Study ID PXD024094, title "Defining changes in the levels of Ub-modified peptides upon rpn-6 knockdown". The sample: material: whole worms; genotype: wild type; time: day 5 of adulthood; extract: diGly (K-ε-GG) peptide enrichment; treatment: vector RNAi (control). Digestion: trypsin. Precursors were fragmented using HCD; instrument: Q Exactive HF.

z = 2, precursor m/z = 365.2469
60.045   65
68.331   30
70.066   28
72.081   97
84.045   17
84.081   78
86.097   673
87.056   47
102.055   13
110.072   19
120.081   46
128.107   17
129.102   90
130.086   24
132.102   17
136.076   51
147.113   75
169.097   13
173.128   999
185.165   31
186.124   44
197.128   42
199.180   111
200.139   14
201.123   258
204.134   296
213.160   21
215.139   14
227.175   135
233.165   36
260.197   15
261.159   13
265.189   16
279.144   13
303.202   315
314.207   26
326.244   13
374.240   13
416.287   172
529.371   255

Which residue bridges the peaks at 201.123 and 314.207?
The difference is 113.084, which corresponds to leucine or isoleucine (L/I), residue mass 113.084.

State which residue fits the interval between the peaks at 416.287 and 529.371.
Peak-to-peak difference 113.084; matches leucine or isoleucine (L/I), residue mass 113.084.

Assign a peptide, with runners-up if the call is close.
SLIIVGK
Match probability: 98%

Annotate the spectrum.
a2 = 173.128; L/I immonium = 86.097; y3 = 303.202; y2 = 204.134; b2 = 201.123; y5 = 529.371; y4 = 416.287; LI internal = 227.175; LI-CO internal = 199.180; V immonium = 72.081; y1-H2O = 129.102; K-NH3 immonium = 84.081; y1 = 147.113; a1 = 60.045; y2-H2O = 186.124; IV-CO internal = 185.165; b3 = 314.207; y1-NH3 = 130.086; IV internal = 213.160; y5++ = 265.189; IIV internal = 326.244

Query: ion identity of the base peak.
m/z 173.128 is a2: the first 2 residues (SL), charge 1+, minus CO.

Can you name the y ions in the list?
y1, y2, y3, y4 and y5.

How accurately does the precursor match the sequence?
-0.5 ppm, based on a calculated m/z of 365.2471.